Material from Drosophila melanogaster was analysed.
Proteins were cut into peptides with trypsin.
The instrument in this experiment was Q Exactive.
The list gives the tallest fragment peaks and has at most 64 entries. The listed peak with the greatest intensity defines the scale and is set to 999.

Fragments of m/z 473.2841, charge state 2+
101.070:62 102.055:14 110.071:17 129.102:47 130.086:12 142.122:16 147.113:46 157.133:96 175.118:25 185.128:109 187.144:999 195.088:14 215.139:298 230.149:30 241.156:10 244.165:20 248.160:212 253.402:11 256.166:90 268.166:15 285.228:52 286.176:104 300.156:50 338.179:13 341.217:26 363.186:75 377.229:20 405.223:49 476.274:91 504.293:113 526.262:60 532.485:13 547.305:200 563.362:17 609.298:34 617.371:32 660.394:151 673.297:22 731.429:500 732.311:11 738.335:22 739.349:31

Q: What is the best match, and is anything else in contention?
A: TLAIALDTK
Match probability: 99%

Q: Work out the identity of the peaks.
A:
y1-H2O: 129.10
y1-NH3: 130.09
y1: 147.11
int. LA-CO: 157.13
int. LA: 185.13
a2: 187.14
b2: 215.14
y2-H2O: 230.15
y2: 248.16
int. AIA: 256.17
b3-H2O: 268.17
b3: 286.18
int. ALD: 300.16
y3: 363.19
y4: 476.27
y5: 547.31
y6: 660.39
y7: 731.43
Likely also present: HGPIVLEM[Oxidation]STYR (3+), giving y1 175.12, b2 195.09, b4 405.22, b5 504.29, y4 526.26, y5 673.30